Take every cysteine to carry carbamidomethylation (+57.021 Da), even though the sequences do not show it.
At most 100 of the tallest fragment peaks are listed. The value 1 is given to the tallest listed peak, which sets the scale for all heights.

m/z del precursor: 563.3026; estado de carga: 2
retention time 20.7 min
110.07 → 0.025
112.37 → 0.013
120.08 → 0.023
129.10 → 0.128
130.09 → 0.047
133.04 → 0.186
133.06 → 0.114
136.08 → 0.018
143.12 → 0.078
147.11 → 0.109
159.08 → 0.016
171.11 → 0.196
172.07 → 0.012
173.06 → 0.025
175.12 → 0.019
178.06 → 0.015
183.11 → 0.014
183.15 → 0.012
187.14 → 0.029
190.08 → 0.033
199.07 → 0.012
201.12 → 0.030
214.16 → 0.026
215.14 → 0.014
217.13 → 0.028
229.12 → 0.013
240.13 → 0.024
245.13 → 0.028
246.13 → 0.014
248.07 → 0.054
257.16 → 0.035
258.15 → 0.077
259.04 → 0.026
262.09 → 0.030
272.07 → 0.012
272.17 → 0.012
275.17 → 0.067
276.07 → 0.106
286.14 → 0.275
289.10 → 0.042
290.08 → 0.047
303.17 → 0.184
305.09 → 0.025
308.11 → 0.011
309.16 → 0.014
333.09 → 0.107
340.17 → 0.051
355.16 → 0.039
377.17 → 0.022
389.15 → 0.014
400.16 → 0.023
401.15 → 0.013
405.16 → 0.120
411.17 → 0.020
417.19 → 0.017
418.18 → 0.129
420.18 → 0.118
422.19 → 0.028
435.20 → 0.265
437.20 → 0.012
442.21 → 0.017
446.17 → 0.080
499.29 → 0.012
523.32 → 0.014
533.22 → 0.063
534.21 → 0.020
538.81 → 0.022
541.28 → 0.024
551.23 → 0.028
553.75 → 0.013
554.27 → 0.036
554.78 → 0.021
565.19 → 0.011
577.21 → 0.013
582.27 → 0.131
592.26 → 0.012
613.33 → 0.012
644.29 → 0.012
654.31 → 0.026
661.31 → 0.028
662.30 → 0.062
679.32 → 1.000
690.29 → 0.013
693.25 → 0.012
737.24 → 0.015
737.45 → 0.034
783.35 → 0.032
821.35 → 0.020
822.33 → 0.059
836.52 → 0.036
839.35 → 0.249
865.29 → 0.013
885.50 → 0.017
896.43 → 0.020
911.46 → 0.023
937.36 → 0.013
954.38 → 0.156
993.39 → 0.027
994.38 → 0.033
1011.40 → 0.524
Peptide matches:
1. CEVTLFTKK (very likely)
Mods: only the fixed ones; Theoretical neutral mass: 1124.5900 Da; Mass error: +0.6 ppm; Bonds covered: 4 of 8; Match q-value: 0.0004; Order taken from the database: C1-E2, T4-L5, F6-K8
Ion assignments: 133.04: a1+, 129.10: y1-H2O+, 147.11: y1+, 290.08: b2+, 130.09: y1-NH3+, 836.52: y7+, 737.45: y6+, 262.09: a2+, 120.08: imm(F), 554.78: parent-NH3++, 389.15: b3+, 523.32: y4+, 272.07: b2-H2O+
Another precursor seems to contribute: LGDCPFCQK (2+), giving 171.11: b2+, 275.17: y2+, 286.14: b3+, 435.20: y3+, 446.17: b4+, 582.27: y4+, 679.32: y5+, 690.29: b6+, 839.35: y6+, 954.38: y7+, 1011.40: y8+

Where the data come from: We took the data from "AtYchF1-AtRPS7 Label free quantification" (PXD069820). Biological source: Arabidopsis thaliana. Peptides were generated by digestion with trypsin. Peptides were fragmented with HCD and the spectra were recorded on Orbitrap Fusion Lumos.